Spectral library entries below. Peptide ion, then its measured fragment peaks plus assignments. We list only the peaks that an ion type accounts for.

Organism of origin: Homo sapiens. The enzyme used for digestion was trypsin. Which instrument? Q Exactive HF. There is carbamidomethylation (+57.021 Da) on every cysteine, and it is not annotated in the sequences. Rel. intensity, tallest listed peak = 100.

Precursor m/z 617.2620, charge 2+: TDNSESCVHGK
129.103[21%] (y1-H2O)
202.082[20%] (int NS)
217.082[31%] (b2)
341.193[100%] (y3)
687.319[24%] (y6)
816.355[24%] (y7)
903.395[29%] (y8)
Match confidence: 99%

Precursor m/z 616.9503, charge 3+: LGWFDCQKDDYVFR
101.071[11%] (imm. Q)
120.081[36%] (imm. F)
136.076[13%] (imm. Y)
159.091[100%] (imm. W)
175.119[36%] (y1)
216.112[14%] (int GW-CO)
244.109[19%] (int GW)
322.186[12%] (y2)
584.318[18%] (y4)
673.292[17%] (y10²⁺)
699.347[35%] (y5)
746.828[47%] (y11²⁺)
814.373[42%] (y6)
942.461[20%] (y7)
Match confidence: 99%

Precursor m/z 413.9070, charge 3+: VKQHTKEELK
110.071[10%] (imm. H)
129.102[100%] (y1-H2O)
130.086[23%] (y1-NH3)
147.113[21%] (y1)
257.159[3%] (int KQ)
260.196[13%] (y2)
442.740[3%] (y7²⁺)
497.768[13%] (y8-H2O²⁺)
498.264[13%] (y8-NH3²⁺)
518.287[3%] (y4)
561.815[3%] (y9-H2O²⁺)
562.313[3%] (y9-NH3²⁺)
570.822[13%] (y9²⁺)
646.373[2%] (y5)
747.419[4%] (y6)
884.473[7%] (y7)
Match confidence: 99%

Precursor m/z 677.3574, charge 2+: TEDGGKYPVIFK
102.056[9%] (imm. E)
120.081[47%] (imm. F)
129.102[100%] (y1-H2O)
130.087[32%] (y1-NH3)
136.077[12%] (imm. Y)
147.114[51%] (y1)
186.125[8%] (int GK)
203.102[64%] (a2)
231.098[45%] (b2)
294.183[59%] (y2)
407.266[10%] (y3)
504.797[9%] (y9²⁺)
603.387[35%] (y5)
733.311[10%] (b7-H2O)
751.324[12%] (b7)
766.449[15%] (y6)
947.449[13%] (b9)
Match confidence: 99%